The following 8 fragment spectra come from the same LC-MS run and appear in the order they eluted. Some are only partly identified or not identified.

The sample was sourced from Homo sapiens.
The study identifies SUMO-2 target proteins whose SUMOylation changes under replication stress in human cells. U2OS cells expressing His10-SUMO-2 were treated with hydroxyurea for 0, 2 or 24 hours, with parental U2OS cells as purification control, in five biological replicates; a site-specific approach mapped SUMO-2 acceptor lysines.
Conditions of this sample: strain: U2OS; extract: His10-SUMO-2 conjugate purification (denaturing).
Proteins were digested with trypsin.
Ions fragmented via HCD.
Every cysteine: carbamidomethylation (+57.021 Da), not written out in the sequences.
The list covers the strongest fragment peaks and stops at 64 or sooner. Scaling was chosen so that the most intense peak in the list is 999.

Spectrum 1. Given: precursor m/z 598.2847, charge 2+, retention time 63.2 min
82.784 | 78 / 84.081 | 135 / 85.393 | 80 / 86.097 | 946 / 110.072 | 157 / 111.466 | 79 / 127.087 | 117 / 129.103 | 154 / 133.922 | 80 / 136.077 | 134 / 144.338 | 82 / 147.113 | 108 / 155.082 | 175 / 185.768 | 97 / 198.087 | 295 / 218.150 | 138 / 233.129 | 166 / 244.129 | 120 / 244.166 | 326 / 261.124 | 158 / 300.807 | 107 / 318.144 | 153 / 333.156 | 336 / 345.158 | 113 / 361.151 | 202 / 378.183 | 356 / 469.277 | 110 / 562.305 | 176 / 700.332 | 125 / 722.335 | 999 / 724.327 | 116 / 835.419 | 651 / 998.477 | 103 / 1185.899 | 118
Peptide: (+43.01)-GPYICALCAK
Confidence: 0.99
Modifications: carbamylation on the N-terminus
Chemical formula: C51H82N14O15S2
Observed mass: 1194.555 Da
Order not shown by the fragments: G1-P2, A6-L7
Assigned peaks: 84.081 [K-17 immonium], 86.097 [L/I immonium], 129.103 [y1-18], 136.077 [Y immonium], 147.113 [y1], 198.087 [b2], 218.150 [y2], 233.129 [int(PY-28)], 261.124 [int(PY)], 333.156 [a3], 345.158 [int(ICA)], 361.151 [b3], 378.183 [y3], 562.305 [y5], 722.335 [y6], 835.419 [y7], 998.477 [y8]

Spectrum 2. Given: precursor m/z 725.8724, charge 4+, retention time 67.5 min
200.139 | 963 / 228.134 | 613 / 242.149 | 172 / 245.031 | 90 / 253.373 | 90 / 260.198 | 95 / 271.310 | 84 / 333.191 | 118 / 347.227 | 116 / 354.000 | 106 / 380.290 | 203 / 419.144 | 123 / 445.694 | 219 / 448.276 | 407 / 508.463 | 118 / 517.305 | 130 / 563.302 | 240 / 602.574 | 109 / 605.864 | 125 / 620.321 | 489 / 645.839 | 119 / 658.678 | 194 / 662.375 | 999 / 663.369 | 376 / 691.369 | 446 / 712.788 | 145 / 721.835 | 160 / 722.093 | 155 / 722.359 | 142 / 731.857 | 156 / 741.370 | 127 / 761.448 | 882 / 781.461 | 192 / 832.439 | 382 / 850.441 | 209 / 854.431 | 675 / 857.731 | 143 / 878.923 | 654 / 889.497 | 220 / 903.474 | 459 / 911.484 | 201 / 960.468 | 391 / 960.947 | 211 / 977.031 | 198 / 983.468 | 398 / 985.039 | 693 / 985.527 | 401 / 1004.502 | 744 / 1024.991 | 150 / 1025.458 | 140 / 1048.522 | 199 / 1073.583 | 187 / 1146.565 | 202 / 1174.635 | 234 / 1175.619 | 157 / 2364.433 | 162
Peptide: NLSSDEATNPISRVLN(+0.98)GNQQVVDTSLK
Confidence: 0.70
Other contenders: NLSSDEATNPISRVLNGN(+0.98)QQVVDTSLK, 0.10; NLSSDEATNPISRVLNGNQ(+0.98)QVVDTSLK, 0.10
The fragments leave the site open.
Observed mass: 2899.460 Da
Assigned peaks under the best match: 200.139 [a2], 228.134 [b2], 260.198 [y2], 347.227 [y3], 419.144 [int(SSDE)], 448.276 [y4], 563.302 [y5], 662.375 [y6], 761.448 [y7], 889.497 [y8], 985.039 [y18^2+]

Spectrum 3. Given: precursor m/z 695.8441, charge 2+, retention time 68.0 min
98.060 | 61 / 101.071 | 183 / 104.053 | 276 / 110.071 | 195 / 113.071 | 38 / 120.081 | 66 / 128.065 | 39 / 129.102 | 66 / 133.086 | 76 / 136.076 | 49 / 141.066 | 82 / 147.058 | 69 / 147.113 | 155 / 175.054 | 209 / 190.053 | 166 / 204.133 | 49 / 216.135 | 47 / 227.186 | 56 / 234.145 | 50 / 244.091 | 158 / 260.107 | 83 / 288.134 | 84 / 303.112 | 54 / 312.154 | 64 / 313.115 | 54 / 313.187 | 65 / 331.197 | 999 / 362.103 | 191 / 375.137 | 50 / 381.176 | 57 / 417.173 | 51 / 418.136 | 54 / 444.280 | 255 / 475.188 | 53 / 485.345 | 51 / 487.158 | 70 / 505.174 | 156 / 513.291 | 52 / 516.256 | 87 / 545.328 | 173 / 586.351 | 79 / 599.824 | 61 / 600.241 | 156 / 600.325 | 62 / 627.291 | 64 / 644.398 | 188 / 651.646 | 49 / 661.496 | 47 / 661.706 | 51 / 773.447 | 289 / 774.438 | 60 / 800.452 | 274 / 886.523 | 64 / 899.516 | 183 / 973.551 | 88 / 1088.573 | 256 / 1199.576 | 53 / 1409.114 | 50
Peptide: (+43.01)-MQDSLEVTLPSK
Confidence: 0.90
Modifications: carbamylation on the N-terminus
Chemical formula: C58H99N15O22S
Observed mass: 1389.674 Da
Order not shown by the fragments: none
Assigned peaks: 101.071 [Q immonium], 104.053 [M immonium], 129.102 [y1-18], 147.058 [a1], 147.113 [y1], 175.054 [b1], 216.135 [y2-18], 234.145 [y2], 244.091 [int(QD)], 303.112 [b2], 313.187 [y3-18], 331.197 [y3], 418.136 [b3], 444.280 [y4], 487.158 [b4-18], 505.174 [b4], 545.328 [y5], 599.824 [y11-18^2+], 600.241 [b5-18], 600.325 [y11-18^2+ M+1], 644.398 [y6], 773.447 [y7], 886.523 [y8], 973.551 [y9], 1088.573 [y10]

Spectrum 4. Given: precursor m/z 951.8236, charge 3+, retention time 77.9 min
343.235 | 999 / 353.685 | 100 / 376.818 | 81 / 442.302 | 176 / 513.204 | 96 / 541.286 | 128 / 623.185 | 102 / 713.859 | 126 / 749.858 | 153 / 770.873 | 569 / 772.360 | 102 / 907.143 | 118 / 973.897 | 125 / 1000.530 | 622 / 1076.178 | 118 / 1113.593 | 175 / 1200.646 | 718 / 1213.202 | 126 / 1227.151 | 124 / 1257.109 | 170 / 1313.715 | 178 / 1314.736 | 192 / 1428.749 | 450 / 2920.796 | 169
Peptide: (+43.01)-GGNLRDKLDGNELDLSLSDLNEVPVK
Confidence: 0.90
Modifications: carbamylation on the N-terminus
Chemical formula: C120H201N35O45
Observed mass: 2852.449 Da
Order not shown by the fragments: G1-R5, D6-L13, S18-E22, P24-K26
Assigned peaks: 343.235 [y3], 442.302 [y4], 541.286 [b5], 770.873 [b14^2+], 1000.530 [y9], 1113.593 [y10], 1200.646 [y11], 1313.715 [y12], 1428.749 [y13]

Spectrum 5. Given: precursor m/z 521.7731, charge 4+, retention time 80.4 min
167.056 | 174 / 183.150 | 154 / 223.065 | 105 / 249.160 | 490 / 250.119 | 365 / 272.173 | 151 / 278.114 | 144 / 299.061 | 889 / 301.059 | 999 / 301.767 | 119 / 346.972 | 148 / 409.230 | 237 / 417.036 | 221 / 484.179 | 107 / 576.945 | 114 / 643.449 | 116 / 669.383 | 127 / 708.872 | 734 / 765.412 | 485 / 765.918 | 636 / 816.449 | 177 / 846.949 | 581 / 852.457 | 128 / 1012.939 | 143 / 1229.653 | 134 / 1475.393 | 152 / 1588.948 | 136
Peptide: IYNYLNRIGCFFLHPR selected as M+1
Confidence: 0.90
Modifications: only the fixed ones
Chemical formula: C98H143N27O22S
Observed mass: 2083.063 Da (M+1 peak)
Order not shown by the fragments: I1-N3, N6-C10, F12-L13, P15-R16
Assigned peaks: 249.160 [a2], 272.173 [y2], 409.230 [y3], 669.383 [y5], 708.872 [y11^2+], 765.412 [y12^2+], 765.918 [y12^2+ M+1], 816.449 [y6], 846.949 [y13^2+]

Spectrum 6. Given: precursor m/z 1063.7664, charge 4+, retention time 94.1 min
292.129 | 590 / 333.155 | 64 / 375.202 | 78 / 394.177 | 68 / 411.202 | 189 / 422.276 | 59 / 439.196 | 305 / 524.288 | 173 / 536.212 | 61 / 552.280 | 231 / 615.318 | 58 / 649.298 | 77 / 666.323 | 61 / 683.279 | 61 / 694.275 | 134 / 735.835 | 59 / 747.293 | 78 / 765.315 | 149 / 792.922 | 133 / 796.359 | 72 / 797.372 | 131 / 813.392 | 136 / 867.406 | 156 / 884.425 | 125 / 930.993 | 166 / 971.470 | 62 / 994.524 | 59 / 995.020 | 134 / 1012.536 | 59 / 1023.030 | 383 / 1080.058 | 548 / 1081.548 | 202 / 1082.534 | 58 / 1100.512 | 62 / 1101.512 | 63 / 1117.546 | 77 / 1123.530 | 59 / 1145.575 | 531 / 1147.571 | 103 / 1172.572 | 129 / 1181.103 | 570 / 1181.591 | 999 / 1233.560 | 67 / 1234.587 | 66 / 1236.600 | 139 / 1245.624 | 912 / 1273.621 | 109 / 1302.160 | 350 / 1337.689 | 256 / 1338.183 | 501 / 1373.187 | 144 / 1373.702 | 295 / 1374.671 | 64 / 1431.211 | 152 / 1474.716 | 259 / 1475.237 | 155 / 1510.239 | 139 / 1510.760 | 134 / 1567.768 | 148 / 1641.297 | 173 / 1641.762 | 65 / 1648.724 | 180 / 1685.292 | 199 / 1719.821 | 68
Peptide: GYAFINFASFDASDAAIEAMNGQYLCNRPITVSYAFKK selected as M+1
Confidence: 0.90
Modifications: only the fixed ones
Chemical formula: C193H284N48O57S2
Observed mass: 4251.036 Da (M+1 peak)
Order not shown by the fragments: G1-A3, F10-D11, A12-D14, Q23-A35, F36-K38
Assigned peaks: 292.129 [b3], 333.155 [int(NFA)], 375.202 [int(FIN)], 411.202 [a4], 422.276 [y3], 439.196 [b4], 524.288 [a5], 552.280 [b5], 649.298 [b6-17], 666.323 [b6], 796.359 [b7-17], 813.392 [b7], 867.406 [b8-17], 884.425 [b8], 971.470 [b9], 994.524 [y16^2+], 995.020 [y16^2+ M+1], 1023.030 [y17^2+], 1080.058 [y18^2+], 1100.512 [b10-18], 1101.512 [b10-17], 1145.575 [y19^2+], 1172.572 [y20-17^2+], 1181.103 [y20^2+], 1233.560 [b11], 1236.600 [y21-18^2+], 1245.624 [y21^2+], 1302.160 [y22^2+], 1337.689 [y23^2+], 1338.183 [y23^2+ M+1], 1373.187 [y24^2+], 1648.724 [b16], 1719.821 [y31^2+]

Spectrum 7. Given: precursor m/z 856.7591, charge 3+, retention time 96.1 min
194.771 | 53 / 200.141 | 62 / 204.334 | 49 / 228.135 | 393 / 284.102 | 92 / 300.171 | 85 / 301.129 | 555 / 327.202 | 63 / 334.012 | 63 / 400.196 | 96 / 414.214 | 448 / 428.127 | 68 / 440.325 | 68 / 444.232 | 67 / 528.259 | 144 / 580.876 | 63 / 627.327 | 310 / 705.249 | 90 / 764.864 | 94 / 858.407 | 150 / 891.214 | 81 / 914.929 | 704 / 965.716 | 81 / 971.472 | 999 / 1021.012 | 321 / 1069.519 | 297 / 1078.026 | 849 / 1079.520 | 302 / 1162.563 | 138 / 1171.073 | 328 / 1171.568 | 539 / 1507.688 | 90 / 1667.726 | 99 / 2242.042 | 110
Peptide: (+43.01)-AIWNVINWENVTERYMACKK
Confidence: 0.90
Modifications: carbamylation on the N-terminus
Chemical formula: C114H174N32O32S2
Observed mass: 2567.255 Da
Order not shown by the fragments: A1-I2, N7-W8, E9-K20
Assigned peaks: 200.141 [a2], 228.135 [b2], 300.171 [int(IW)], 301.129 [int(WN)], 327.202 [int(NVI)], 400.196 [int(WNV)], 414.214 [b3], 528.259 [b4], 627.327 [b5], 764.864 [y12^2+], 914.929 [y14^2+], 971.472 [y15^2+], 1021.012 [y16^2+], 1069.519 [y17-17^2+], 1078.026 [y17^2+], 1162.563 [y18-17^2+], 1171.073 [y18^2+], 1171.568 [y18^2+ M+1]

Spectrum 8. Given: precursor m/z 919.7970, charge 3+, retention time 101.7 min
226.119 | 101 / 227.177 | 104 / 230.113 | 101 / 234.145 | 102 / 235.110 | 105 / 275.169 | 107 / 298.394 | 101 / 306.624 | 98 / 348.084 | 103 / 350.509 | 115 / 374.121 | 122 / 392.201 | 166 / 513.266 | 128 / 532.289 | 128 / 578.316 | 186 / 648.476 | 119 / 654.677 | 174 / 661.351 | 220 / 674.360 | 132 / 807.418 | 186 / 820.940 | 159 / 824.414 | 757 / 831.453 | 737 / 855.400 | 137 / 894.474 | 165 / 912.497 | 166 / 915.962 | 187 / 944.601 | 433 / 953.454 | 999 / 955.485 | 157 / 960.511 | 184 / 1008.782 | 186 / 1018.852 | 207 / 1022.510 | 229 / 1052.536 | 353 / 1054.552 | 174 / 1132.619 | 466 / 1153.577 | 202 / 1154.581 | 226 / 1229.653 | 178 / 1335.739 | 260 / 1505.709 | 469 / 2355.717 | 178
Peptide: EFWRLVSTIEEDVTVEYGADIASK
Confidence: 0.90
Modifications: none
Chemical formula: C124H189N29O42
Observed mass: 2756.369 Da
Order not shown by the fragments: E1-V6, S7-I9, E10-D12, G18-A22, S23-K24
Assigned peaks: 234.145 [y2], 374.121 [int(EED)], 661.351 [y7], 824.414 [y8], 831.453 [b6], 953.454 [y9], 1052.536 [y10], 1132.619 [b9], 1153.577 [y11], 1154.581 [y11 M+1], 1505.709 [b12]